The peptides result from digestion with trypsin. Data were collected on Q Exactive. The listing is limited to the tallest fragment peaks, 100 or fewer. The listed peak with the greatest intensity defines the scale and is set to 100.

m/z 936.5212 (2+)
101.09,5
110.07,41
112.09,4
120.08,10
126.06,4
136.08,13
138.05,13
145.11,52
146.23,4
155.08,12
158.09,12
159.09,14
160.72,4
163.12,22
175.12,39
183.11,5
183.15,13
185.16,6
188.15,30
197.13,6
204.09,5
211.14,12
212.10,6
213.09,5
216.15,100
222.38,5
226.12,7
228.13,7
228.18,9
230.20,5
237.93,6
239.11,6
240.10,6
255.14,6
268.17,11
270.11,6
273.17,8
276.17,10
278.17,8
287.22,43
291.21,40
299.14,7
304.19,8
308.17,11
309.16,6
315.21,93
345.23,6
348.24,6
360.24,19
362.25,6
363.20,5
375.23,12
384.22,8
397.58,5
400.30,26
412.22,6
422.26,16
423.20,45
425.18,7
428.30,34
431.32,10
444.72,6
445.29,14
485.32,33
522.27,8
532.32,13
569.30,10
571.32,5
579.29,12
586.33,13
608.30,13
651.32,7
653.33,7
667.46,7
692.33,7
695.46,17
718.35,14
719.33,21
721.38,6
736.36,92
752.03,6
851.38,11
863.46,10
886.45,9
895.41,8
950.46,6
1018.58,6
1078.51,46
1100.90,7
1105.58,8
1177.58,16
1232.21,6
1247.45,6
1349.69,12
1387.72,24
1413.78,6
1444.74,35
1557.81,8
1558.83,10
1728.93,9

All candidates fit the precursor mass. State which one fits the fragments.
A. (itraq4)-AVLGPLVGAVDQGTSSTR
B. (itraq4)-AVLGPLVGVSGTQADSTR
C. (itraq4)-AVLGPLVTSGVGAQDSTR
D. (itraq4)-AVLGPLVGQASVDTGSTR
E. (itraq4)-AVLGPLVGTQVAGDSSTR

A = (itraq4)-AVLGPLVGAVDQGTSSTR. Looking at matched b and y ions, we get 17 for A, 13 for B, 13 for C, 13 for D and 13 for E.

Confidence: very strong
Matched peaks: y(1) at 175.12, y(2) at 276.17, y(3) at 363.20, y(6) at 608.30, y(7) at 736.36, y(8) at 851.38, y(9) at 950.46, y(11) at 1078.51, y(12) at 1177.58, y(14) at 1387.72, y(15) at 1444.74, y(16) at 1557.81, b(1) at 216.15, b(2) at 315.21, b(3) at 428.30, b(4) at 485.32, b(6) at 695.46, y(1)-17 at 158.09, y(7)-18 at 718.35, y(7)-17 at 719.33, a(1) at 188.15, a(2) at 287.22, a(3) at 400.30, a(6) at 667.46, internal GP at 155.08, internal PL-28 at 183.15, internal PL at 211.14, internal VGA at 228.13, internal LGP at 268.17, immonium R-17 at 112.09, tag ion at 145.11